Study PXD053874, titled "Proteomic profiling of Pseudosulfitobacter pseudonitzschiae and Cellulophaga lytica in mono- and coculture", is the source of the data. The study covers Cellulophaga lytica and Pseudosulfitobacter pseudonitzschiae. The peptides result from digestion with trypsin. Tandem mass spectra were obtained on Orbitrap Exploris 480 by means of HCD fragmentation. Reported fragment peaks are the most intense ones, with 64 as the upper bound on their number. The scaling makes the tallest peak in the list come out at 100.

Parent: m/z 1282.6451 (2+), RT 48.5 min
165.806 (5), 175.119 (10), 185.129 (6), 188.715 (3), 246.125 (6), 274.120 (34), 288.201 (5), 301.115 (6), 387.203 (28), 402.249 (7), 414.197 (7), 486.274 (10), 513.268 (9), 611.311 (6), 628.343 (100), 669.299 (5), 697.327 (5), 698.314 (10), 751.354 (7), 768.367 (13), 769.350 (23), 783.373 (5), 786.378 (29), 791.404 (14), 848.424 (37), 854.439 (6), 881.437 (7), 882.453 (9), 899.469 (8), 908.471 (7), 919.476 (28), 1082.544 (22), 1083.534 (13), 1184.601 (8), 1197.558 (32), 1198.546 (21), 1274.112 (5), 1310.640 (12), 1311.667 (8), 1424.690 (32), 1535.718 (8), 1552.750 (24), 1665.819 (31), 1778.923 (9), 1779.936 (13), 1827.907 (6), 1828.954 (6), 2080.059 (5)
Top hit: SWLVDNAILQNIDYAGYPENLR (confident)
Monoisotopic mass: 2563.2707 Da
Bond coverage: 17 of 21
Source protein: Zinc-dependent metalloprotease (Celly_1656, F0RAS4)
Location: 663-684
Organism: Cellulophaga lytica
Observed mass: 2563.276 Da
Specificity: one end was not made by the enzyme
Order taken from the database: S1-W2, D5-A7, P18-E19
Explained peaks: 175.119 = y1 +R, 288.201 = y2 +L, 402.249 = y3 +N, 628.343 = y5 +PE, 791.404 = y6 +Y, 848.424 = y7 +G, 919.476 = y8 +A, 1082.544 = y9 +Y, 1197.558 = y10 +D, 1310.640 = y11 +I, 1424.690 = y12 +N, 1552.750 = y13 +Q, 1665.819 = y14 +L, 1778.923 = y15 +I, 274.120 = b2 +SW, 387.203 = b3 +L, 486.274 = b4 +V, 786.378 = b7 +DNA, 899.469 = b8 +I, 611.311 = y5-NH3, 1535.718 = y13-NH3, 697.327 = b6-H2O, 698.314 = b6-NH3, 768.367 = b7-H2O, 769.350 = b7-NH3, 246.125 = a2, 1274.112 = precursor-NH3 2+, 185.129 = internal AI, 301.115 = internal DNA, 414.197 = internal DNAI, 1779.936 = y15 M+1